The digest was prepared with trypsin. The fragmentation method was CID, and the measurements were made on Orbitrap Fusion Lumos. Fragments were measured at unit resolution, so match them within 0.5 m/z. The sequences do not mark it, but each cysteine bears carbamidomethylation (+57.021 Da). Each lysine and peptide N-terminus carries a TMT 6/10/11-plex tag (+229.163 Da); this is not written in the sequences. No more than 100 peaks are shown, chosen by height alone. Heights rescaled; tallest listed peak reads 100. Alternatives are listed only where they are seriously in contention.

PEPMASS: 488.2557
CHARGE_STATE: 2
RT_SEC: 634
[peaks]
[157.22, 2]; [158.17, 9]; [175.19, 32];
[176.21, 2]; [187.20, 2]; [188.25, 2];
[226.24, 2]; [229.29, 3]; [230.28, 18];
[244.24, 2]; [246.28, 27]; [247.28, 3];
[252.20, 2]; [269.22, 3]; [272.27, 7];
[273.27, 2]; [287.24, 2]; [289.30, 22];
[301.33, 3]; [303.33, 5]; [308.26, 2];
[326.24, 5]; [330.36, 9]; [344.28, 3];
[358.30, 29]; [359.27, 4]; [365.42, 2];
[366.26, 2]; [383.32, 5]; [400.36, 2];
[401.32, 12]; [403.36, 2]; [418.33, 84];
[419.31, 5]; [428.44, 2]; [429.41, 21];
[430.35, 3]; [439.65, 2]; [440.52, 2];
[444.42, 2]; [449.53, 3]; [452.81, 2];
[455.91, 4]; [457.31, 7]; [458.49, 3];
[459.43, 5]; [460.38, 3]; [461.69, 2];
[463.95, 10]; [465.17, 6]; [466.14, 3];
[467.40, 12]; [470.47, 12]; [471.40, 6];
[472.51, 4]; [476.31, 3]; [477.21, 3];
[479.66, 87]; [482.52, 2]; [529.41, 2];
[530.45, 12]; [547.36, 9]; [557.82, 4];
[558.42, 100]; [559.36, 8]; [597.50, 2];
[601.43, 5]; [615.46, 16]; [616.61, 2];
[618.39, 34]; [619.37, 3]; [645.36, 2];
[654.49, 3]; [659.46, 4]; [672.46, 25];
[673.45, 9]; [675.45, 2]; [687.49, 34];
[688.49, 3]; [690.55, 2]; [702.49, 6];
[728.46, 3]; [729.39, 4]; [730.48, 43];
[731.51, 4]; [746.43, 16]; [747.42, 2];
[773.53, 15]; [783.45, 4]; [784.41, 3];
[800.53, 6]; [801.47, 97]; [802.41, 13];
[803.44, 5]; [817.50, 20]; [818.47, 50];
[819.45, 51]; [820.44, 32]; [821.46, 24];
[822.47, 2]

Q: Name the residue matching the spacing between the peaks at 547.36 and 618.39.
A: The separation is 71.03, consistent with alanine (A) at residue mass 71.04.

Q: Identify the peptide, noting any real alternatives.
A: QAEGGER
Match confidence: 0.98

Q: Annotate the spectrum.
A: 175.19 y1 | 418.33 y4 | 547.36 y5 | 618.39 y6 | 358.30 b1 | 429.41 b2 | 558.42 b3 | 615.46 b4 | 672.46 b5 | 801.47 b6 | 158.17 y1-17 | 287.24 y2-17 | 344.28 y3-17 | 400.36 y4-18 | 529.41 y5-18 | 654.49 b5-18 | 783.45 b6-18 | 330.36 a1 | 530.45 a3 | 773.53 a6 | 401.32 a2 or y4-17 | 479.66 p-18(2+) | 359.27 b1 iso1 | 419.31 y4 iso1 | 430.35 b2 iso1 | 559.36 b3 iso1 | 616.61 b4 iso1 | 619.37 y6 iso1 | 673.45 b5 iso1 | 802.41 b6 iso1

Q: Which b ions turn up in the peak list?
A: b1, b2, b3, b4, b5 and b6.

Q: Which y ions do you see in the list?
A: y1, y4, y5 and y6.

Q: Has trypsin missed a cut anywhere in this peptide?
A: No site was missed.